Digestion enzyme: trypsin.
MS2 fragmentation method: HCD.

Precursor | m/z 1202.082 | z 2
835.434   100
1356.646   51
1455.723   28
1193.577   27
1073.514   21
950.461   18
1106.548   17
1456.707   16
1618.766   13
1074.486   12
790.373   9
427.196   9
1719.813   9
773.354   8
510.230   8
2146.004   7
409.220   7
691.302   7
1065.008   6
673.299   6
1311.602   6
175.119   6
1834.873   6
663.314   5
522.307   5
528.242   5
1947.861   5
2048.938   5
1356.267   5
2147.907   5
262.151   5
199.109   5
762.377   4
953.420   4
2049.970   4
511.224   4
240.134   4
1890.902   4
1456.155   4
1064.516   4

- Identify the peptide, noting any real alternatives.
  GSIPTGGNTYVYSGVDPSELFSR
Confidence in the match: 99%
Also possible: none close

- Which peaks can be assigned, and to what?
  175.119 y1
199.109 internal PT
240.134 b3-H2O
262.151 y2
409.220 y3
427.196 internal PTGGN
522.307 y4
528.242 internal PTGGNT
835.434 y7
950.461 y8
1064.516 y20-H2O++
1065.008 y20-NH3++
1073.514 y20++
1106.548 y10
1193.577 y11
1356.646 y12
1455.723 y13
1618.766 y14
1719.813 y15
1890.902 y17
2048.938 y19
2146.004 y20

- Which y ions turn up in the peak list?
  y1, y2, y3, y4, y7, y8, y10, y11, y12, y13, y14, y15, y17, y19 and y20.

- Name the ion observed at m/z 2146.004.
  Assignment for m/z 2146.004: y20, i.e. the last 20 residues (PTGGNTYVYSGVDPSELFSR), charge 1+.

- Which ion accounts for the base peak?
  The peak at m/z 835.434 comes from y7, that is, the last 7 residues (PSELFSR), charge 1+.